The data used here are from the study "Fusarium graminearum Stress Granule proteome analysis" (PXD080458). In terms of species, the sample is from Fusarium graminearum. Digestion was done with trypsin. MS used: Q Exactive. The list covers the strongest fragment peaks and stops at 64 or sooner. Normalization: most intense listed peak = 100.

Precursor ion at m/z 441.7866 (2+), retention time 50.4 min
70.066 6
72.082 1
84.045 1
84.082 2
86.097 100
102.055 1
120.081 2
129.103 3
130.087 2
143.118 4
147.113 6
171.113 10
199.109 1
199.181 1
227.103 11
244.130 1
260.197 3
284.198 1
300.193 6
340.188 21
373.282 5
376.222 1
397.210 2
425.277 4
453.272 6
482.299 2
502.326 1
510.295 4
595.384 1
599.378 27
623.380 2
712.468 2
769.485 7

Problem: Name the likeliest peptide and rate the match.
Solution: LGLPELIK
P(correct): 99%

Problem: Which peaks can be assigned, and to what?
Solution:
immonium P 70.066
immonium E-H2O 84.045
immonium K-NH3 84.082
immonium L/I 86.097
immonium E 102.055
y1-H2O 129.103
y1-NH3 130.087
a2 143.118
y1 147.113
b2 171.113
PE-CO internal 199.109
PE internal 227.103
y2 260.197
b3 284.198
y5++ 300.193
LPE internal 340.188
y3 373.282
GLPE internal 397.210
LPEL internal 453.272
a5 482.299
y4 502.326
b5 510.295
a6 595.384
y5 599.378
b6 623.380
y6 712.468
y7 769.485

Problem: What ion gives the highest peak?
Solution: m/z 86.097 is due to immonium L/I, that is, the immonium ion of leucine or isoleucine.

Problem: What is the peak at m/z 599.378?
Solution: That peak, m/z 599.378, is y5: the last 5 residues (PELIK), charge 1+.

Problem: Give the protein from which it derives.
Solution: Pre-mRNA-splicing factor 18 (FUG_LOCUS477614, A0A2H3H0U6, Gibberella zeae), residues 102 to 109.

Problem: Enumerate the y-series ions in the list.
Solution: y1, y2, y3, y4, y5, y6 and y7.